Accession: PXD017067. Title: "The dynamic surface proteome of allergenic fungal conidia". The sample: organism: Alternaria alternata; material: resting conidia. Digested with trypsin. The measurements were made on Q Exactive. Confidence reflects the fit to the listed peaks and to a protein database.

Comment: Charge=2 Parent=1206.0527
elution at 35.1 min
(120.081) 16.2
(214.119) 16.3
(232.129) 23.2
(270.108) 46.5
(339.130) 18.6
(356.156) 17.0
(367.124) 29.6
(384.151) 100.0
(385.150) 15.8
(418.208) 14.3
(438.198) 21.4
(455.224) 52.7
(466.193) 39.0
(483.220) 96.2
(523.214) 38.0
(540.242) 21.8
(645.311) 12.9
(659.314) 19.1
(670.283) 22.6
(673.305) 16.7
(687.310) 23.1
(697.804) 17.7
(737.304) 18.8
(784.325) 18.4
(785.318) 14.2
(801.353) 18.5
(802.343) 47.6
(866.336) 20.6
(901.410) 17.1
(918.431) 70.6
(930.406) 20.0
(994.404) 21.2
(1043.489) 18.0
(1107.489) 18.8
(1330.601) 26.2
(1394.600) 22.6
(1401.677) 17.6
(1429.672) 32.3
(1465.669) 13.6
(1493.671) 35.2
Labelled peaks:
m/z 232.129: y2
m/z 918.431: y9
m/z 737.304: b6
m/z 994.404: b8
m/z 1107.489: b9
m/z 1394.600: b12
m/z 697.804: b12(2+)
m/z 1493.671: b13
m/z 214.119: y2-18
m/z 418.208: y4-18
m/z 901.410: y9-17
m/z 673.305: b6-64
m/z 802.343: b7-64
m/z 1043.489: b9-64
m/z 1330.601: b12-64
m/z 1429.672: b13-64
m/z 930.406: b17-17(2+)
m/z 1465.669: a13
m/z 270.108: int PGD
m/z 384.151: int PGDN
m/z 483.220: int PGDNV
m/z 540.242: int PGDNVG
m/z 120.081: immonium F
Leading candidate: SVEM(ox)HHEQLTEGVPGDNVGFNV
Posterior probability: 0.90
Mass error: +2.0 ppm; Bond coverage: 6 of 21; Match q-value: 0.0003; Cleavage: one end was not made by the enzyme; Order not fixed by the main ion series: S1-H6, E7-Q8, T10-G12, P14-F20, N21-V22